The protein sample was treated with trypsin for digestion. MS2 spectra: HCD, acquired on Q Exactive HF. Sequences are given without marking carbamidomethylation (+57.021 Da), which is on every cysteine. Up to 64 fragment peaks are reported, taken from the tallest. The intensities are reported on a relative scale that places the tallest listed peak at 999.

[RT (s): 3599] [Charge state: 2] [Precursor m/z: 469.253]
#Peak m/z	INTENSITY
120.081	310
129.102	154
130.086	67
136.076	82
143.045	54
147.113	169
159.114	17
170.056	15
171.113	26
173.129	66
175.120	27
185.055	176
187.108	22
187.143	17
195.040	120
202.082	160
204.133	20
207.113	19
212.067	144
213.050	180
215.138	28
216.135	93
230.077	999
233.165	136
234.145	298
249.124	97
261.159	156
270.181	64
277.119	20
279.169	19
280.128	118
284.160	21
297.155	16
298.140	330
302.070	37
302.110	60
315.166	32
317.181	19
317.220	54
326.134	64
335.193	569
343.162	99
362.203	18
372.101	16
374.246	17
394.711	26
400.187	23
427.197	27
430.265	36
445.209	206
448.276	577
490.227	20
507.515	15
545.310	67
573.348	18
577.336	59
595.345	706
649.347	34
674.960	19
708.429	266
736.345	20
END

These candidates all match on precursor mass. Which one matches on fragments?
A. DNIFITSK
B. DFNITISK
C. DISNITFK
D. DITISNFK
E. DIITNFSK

Best fit: A
Matching the b and y ions to the spectrum gives 9 for A, 4 for B, 1 for C, 1 for D and 2 for E.

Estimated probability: 0.99
Assignments: y1 (147.113); y2 (234.145); y3 (335.193); y4 (448.276); y5 (595.345); y6 (708.429); b2 (230.077); b3 (343.162); b4 (490.227); y1-H2O (129.102); y1-NH3 (130.086); y2-H2O (216.135); y3-H2O (317.181); y4-H2O (430.265); y5-H2O (577.336); b2-H2O (212.067); b2-NH3 (213.050); b3-NH3 (326.134); a2 (202.082); a3 (315.166); int(IT-CO) (187.143); int(IT) (215.138); int(IF-CO) (233.165); int(IF) (261.159); int(IFI) (374.246); imm(F) (120.081)